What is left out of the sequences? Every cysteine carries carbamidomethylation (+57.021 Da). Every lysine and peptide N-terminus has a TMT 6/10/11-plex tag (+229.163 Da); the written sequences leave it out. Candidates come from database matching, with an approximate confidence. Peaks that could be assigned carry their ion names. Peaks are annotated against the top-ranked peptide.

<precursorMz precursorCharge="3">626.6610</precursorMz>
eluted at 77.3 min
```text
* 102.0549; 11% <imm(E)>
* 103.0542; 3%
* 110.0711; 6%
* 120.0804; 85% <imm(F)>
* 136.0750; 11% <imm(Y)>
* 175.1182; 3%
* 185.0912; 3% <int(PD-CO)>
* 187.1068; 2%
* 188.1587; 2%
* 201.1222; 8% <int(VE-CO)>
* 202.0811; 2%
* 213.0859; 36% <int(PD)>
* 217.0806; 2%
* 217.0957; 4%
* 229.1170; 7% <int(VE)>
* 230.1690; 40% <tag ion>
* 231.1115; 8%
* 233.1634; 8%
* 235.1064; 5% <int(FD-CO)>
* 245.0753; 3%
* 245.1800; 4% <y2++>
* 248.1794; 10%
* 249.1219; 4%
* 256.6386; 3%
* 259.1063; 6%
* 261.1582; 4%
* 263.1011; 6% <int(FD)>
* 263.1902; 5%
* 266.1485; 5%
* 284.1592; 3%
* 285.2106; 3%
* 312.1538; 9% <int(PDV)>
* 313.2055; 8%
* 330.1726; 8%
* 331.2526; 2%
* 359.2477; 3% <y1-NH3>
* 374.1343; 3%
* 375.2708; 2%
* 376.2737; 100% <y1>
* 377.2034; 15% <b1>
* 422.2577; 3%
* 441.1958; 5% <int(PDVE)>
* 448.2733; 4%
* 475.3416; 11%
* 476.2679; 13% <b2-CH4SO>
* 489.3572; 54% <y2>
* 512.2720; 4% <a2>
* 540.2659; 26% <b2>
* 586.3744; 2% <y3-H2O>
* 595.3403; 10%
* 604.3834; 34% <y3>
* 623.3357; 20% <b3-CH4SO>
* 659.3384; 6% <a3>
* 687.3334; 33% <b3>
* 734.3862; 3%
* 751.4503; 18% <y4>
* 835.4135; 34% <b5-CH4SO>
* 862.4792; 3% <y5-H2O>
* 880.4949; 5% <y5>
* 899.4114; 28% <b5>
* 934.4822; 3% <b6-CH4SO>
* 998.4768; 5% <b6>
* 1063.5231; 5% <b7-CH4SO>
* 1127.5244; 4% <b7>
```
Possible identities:
- M(+15.99)YFPDVEFDIK	99%
Modified residues: oxidation on M1 | Calculated mass: 1876.9687 Da | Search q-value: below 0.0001 | Source protein: AHNAK nucleoprotein (Ahnak, E9Q616) | Stretches of unproven order: P4-D5

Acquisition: Species: Mus musculus. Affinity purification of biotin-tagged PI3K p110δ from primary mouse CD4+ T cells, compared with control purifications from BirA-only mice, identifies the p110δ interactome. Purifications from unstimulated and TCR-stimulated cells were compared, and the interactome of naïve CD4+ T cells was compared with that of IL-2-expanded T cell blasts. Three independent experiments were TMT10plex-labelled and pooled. Proteolysis was carried out with trypsin. Fragment spectra were generated by HCD and measured on Q Exactive Plus.